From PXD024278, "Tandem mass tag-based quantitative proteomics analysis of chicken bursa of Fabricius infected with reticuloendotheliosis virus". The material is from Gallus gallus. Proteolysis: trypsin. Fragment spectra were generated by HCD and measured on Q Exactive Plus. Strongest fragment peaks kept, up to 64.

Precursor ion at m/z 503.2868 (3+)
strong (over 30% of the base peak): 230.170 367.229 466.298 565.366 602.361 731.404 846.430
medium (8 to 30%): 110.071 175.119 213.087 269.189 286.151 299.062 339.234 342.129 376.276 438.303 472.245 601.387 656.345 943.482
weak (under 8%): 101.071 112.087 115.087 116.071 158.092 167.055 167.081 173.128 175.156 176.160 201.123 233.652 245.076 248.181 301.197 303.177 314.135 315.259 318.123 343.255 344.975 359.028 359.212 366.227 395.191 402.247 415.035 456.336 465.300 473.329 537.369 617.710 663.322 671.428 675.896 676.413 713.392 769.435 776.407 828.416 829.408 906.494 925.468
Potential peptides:
1. [+229.1629]-HVVPN[+0.9840]EVTVQR (99%)
PTMs: a TMT 6/10/11-plex tag on the N-terminus and deamidation on N5; Molecular formula: C63[13C]4H111N18[15N]O20; Monoisotopic mass: 1506.8357 Da; Share of listed intensity explained: 78%; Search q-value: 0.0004; Source protein: Gelsolin (GSN, O93510); Protein positions: 174-184; Measured neutral mass: 1506.839 Da; Order not fixed by the main ion series: V7-T8
What each peak is: 367.229 b1 | 466.298 b2 | 846.430 y7 | 565.366 b3 | 230.170 cleaved tag | 731.404 y6 | 602.361 y5 | 472.245 y8²⁺ | 110.071 imm(H) | 175.119 y1 | 943.482 y8 | 213.087 internal PN[+0.9840] | 342.129 internal PN[+0.9840]E | 438.303 a2 | 339.234 a1 | 286.151 y2-NH3 | 537.369 a3 | 829.408 y7-NH3 | 303.177 y2 | 402.247 y3 | 828.416 y7-H2O | 158.092 y1-NH3 | 201.123 internal VT | 112.087 imm(R-NH3) | 233.652 b2²⁺ | 713.392 y6-H2O | 245.076 internal N[+0.9840]E | 925.468 y8-H2O | 906.494 b6 | 101.071 imm(Q) | 173.128 internal VT-CO